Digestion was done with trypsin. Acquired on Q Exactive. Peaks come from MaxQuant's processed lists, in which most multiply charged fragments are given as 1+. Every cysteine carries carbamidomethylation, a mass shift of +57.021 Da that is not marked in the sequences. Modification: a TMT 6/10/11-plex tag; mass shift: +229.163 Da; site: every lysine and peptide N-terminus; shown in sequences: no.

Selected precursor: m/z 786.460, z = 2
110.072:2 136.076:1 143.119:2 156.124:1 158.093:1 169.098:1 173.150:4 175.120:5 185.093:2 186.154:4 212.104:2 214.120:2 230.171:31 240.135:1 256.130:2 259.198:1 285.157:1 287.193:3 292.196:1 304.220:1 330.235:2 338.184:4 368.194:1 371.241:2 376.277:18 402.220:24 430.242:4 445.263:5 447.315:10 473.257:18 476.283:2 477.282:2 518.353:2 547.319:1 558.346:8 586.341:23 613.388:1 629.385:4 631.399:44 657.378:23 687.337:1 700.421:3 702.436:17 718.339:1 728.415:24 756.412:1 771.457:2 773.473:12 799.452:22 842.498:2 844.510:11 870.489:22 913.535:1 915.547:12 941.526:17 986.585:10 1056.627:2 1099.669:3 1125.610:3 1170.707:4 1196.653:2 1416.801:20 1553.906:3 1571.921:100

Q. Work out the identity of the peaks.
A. 376.28 is y1 +K | 447.32 is y2 +A | 518.35 is y3 +A | 631.40 is y4 +P[+15.9949] | 702.44 is y5 +A | 773.47 is y6 +A | 844.51 is y7 +A | 915.55 is y8 +A | 986.59 is y9 +A | 1099.67 is y10 +L | 1170.71 is y11 +A | 287.19 is b1 +G | 402.22 is b2 +D | 473.26 is b3 +A | 586.34 is b4 +L | 657.38 is b5 +A | 728.42 is b6 +A | 799.45 is b7 +A | 870.49 is b8 +A | 941.53 is b9 +A | 1125.61 is b11 +P[+15.9949]A | 1196.65 is b12 +A | 613.39 is y4-H2O | 259.20 is a1 | 445.26 is a3 | 558.35 is a4 | 629.39 is a5 | 700.42 is a6 | 771.46 is a7 | 842.50 is a8 | 913.54 is a9 | 1571.92 is parent | 185.09 is AP[+15.9949] internal | 214.12 is AAA internal | 256.13 is AAP[+15.9949] internal | 285.16 is AAAA internal | 230.17 is tag ion

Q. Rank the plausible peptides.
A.
1) GDALAAAAAP[+15.9949]AAK - 90%

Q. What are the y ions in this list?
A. y1, y2, y3, y4, y5, y6, y7, y8, y9, y10 and y11.

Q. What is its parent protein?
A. Dihydrolipoyllysine-residue succinyltransferase component of 2-oxoglutarate dehydrogenase complex (sucB, P52993), residues 146 to 158.